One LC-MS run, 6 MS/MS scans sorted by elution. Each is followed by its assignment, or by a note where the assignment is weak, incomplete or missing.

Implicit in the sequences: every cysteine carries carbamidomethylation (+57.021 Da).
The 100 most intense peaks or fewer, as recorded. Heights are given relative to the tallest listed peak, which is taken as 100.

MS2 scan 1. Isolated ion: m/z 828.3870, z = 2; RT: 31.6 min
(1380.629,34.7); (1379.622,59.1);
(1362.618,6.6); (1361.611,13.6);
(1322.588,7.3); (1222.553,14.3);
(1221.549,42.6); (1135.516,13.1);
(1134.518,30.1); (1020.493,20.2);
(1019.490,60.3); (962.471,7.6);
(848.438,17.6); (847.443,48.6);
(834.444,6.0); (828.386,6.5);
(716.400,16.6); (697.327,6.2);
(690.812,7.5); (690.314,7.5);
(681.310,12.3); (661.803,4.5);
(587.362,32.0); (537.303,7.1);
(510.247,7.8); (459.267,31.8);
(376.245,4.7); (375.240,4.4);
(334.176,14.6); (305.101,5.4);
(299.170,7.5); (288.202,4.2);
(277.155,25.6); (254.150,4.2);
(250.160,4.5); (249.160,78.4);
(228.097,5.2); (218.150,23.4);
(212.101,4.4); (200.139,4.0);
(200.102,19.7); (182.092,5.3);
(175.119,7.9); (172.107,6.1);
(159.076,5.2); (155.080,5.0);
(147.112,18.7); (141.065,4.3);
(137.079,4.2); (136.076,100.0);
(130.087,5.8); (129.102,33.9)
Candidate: no confident match

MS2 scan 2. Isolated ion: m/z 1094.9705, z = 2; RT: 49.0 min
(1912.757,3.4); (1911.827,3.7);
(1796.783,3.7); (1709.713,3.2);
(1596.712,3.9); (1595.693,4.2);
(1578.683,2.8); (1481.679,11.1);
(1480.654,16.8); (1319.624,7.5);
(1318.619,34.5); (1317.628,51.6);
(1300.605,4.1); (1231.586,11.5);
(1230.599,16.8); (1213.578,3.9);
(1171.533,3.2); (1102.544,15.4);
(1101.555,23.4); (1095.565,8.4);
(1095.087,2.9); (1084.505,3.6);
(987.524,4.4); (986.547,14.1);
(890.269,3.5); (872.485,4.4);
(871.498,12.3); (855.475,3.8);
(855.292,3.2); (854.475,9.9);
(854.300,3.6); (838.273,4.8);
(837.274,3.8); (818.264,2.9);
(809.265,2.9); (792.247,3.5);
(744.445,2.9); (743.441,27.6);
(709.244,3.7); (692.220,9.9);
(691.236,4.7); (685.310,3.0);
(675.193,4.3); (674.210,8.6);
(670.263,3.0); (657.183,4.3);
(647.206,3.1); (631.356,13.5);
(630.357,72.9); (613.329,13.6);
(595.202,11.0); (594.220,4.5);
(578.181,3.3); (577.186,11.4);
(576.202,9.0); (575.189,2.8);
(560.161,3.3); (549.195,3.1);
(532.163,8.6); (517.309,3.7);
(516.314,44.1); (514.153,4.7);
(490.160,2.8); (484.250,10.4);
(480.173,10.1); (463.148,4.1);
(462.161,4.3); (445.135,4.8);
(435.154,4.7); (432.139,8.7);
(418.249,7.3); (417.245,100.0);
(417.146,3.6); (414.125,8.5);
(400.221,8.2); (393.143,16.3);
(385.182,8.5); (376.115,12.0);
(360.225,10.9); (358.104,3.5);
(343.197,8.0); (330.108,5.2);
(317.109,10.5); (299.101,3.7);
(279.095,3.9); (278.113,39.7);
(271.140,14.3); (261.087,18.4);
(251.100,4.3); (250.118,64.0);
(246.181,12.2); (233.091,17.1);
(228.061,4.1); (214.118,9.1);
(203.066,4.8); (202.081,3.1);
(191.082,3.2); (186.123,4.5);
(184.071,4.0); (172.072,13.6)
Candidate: NYDSN[Deamidated]NYSEDDQINVGNVK (50%); alternatively NYDSNN[Deamidated]YSEDDQINVGNVK (45%)
Positional isomers that this scan does not fully resolve.
Peaks accounted for, taking the likeliest candidate: 246.181 = y2, 360.225 = y3, 417.245 = y4, 516.314 = y5, 630.357 = y6, 743.441 = y7, 871.498 = y8, 1101.555 = y10, 1230.599 = y11, 1317.628 = y12, 1796.783 = y16, 1911.827 = y17, 278.113 = b2, 393.143 = b3, 480.173 = b4, 595.202 = b5, 709.244 = b6, 343.197 = y3-NH3, 400.221 = y4-NH3, 613.329 = y6-NH3, 854.475 = y8-NH3, 1213.578 = y11-NH3, 1300.605 = y12-NH3, 261.087 = b2-NH3, 376.115 = b3-NH3, 462.161 = b4-H2O, 463.148 = b4-NH3, 577.186 = b5-H2O, 691.236 = b6-H2O, 692.220 = b6-NH3, 854.300 = b7-H2O, 250.118 = a2, 172.072 = internal-GN, 186.123 = internal-NV-CO, 203.066 = internal-DS, 214.118 = internal-NV, 271.140 = internal-NVG, 279.095 = internal-YD, 299.101 = internal-SN[Deamidated]N-H2O, 317.109 = internal-SN[Deamidated]N, 385.182 = internal-NVGN, 432.139 = internal-DSN[Deamidated]N, 418.249 = y4 13C, 631.356 = y6 13C, 744.445 = y7 13C, 855.475 = y8-NH3 13C

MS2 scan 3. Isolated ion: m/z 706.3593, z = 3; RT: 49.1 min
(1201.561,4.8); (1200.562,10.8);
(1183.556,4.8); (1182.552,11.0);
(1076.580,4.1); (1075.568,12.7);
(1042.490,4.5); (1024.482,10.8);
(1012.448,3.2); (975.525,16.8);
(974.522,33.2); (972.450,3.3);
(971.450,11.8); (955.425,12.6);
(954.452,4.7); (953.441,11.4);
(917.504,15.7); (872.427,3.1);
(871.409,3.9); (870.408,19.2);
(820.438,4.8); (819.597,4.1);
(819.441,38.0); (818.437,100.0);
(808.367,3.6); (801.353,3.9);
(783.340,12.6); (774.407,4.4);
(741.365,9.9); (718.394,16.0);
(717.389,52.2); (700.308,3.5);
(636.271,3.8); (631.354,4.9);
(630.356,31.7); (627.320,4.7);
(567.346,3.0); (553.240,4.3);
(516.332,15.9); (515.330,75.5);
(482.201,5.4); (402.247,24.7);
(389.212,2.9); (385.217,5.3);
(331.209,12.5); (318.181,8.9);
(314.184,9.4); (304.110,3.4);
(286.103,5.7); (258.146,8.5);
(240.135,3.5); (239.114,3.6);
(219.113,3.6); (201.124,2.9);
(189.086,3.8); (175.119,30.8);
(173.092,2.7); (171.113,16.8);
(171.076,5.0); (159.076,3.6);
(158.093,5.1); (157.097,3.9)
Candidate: none found

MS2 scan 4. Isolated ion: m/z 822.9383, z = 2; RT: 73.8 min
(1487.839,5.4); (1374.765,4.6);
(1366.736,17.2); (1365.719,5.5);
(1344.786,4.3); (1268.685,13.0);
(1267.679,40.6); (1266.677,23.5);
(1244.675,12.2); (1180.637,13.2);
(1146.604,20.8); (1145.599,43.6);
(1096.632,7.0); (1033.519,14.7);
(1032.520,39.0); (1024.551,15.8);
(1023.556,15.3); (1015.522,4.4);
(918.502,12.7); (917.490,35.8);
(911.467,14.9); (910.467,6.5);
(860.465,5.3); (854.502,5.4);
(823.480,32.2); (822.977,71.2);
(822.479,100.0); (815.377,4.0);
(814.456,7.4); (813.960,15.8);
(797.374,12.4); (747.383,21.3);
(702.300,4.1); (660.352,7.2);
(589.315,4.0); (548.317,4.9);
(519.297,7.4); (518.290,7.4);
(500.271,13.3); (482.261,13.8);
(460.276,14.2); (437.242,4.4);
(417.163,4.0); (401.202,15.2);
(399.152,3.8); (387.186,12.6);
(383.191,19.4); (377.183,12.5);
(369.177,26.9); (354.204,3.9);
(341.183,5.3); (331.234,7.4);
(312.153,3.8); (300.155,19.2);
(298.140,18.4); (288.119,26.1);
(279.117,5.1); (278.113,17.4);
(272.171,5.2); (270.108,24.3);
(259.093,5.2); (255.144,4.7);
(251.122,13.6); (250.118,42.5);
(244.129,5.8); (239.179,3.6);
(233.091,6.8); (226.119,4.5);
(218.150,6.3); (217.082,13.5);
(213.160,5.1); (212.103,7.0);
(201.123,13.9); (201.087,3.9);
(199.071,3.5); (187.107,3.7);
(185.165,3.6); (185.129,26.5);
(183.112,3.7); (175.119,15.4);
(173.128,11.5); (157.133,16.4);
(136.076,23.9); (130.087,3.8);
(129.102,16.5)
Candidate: none found

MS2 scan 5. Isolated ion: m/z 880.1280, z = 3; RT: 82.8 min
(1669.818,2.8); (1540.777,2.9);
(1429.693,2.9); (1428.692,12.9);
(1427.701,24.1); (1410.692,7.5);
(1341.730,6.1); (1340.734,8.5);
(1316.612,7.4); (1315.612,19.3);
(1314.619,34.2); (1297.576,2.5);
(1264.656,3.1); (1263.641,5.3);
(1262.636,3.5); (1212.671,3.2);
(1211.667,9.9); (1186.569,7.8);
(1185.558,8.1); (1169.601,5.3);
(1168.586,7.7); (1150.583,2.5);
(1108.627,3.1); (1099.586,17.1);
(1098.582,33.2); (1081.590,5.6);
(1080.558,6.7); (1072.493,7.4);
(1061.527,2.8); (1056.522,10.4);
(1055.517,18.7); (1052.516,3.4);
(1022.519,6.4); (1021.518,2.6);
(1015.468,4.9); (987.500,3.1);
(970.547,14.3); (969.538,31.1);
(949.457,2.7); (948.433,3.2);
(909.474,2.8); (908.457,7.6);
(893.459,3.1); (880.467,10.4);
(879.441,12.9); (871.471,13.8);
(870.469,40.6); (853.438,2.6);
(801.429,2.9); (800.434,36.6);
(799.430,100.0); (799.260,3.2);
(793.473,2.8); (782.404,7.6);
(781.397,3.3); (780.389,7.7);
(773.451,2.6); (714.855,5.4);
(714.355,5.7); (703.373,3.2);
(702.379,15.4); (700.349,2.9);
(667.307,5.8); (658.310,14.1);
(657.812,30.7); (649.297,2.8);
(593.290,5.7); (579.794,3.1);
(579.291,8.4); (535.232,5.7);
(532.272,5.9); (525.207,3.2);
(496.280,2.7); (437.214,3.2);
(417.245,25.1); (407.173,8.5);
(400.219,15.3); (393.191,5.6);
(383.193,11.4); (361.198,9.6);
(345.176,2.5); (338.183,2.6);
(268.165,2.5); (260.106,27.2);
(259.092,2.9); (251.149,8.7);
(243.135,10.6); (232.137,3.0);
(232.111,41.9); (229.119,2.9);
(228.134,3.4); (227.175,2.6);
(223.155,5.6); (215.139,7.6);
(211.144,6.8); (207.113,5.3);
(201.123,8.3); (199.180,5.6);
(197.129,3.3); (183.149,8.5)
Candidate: not identified

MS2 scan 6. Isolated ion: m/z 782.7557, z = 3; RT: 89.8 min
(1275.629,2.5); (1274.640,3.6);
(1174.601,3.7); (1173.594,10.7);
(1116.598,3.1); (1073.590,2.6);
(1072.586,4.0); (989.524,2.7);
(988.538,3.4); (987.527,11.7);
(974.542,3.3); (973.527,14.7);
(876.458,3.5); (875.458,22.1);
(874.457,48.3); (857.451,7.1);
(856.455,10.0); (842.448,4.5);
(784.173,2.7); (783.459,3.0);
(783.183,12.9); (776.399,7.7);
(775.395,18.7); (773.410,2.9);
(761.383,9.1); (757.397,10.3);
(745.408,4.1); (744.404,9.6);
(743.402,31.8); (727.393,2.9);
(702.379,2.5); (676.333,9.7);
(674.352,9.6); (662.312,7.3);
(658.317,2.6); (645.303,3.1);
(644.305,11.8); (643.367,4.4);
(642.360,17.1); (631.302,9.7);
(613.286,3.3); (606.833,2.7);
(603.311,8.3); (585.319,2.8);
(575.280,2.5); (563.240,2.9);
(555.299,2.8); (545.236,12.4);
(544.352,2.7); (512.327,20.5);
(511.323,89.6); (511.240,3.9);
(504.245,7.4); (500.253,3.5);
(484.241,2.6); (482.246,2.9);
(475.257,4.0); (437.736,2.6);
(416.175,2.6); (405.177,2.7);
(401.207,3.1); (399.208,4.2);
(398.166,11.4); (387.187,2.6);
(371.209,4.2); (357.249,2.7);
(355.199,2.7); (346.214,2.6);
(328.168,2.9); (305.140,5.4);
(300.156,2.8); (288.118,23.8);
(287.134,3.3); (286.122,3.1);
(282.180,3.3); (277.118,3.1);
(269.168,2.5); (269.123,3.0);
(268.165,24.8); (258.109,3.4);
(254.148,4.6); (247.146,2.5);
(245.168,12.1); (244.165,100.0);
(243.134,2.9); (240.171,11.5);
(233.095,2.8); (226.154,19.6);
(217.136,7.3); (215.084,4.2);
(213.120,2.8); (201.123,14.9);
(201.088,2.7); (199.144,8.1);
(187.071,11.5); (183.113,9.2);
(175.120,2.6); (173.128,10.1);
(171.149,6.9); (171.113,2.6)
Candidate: LAAGAEFIVVVTGEIMTMPGLPK selected as M+2 (90%)
Peaks accounted for: 244.165 = y2, 357.249 = y3, 511.323 = y5, 642.360 = y6, 743.402 = y7, 874.457 = y8, 437.736 = y8(2+), 987.527 = y9, 1116.598 = y10, 1173.594 = y11, 1274.640 = y12, 773.410 = b8, 226.154 = y2-H2O, 856.455 = y8-H2O, 171.113 = internal-GL, 171.149 = internal-VV-CO, 173.128 = internal-VT-CO, 183.113 = internal-VT-H2O, 187.071 = internal-GE, 199.144 = internal-VV, 201.088 = internal-AE, 201.123 = internal-VT, 215.084 = internal-MT-H2O, 233.095 = internal-MT, 243.134 = internal-EI, 258.109 = internal-GAE, 268.165 = internal-PGL, 277.118 = internal-EF, 286.122 = internal-MPG, 288.118 = internal-TGE, 300.156 = internal-GEI, 387.187 = internal-VTGE, 405.177 = internal-GAEF, 245.168 = y2 13C, 269.168 = internal-PGL 13C, 512.327 = y5 13C, 643.367 = y6 13C, 744.404 = y7 13C, 745.408 = y7 13C2, 857.451 = y8-H2O 13C, 875.458 = y8 13C, 876.458 = y8 13C2, 988.538 = y9 13C, 1174.601 = y11 13C

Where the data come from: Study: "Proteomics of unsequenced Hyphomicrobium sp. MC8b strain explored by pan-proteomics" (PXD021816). Organism: Hyphomicrobium sp. MC8b. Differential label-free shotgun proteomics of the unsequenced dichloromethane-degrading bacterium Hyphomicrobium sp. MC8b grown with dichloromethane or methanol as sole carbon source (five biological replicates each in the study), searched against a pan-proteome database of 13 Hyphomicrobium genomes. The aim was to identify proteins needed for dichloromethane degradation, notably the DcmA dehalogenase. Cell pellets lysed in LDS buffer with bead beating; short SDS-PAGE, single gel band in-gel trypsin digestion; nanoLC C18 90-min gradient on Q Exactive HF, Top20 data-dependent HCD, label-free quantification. Sample details: strain: MC8b; material: cells; medium: mineral minimal medium; time: exponential phase; genome: PRJEB40967. Enzyme: trypsin. Mass spectrometer used: Q Exactive HF.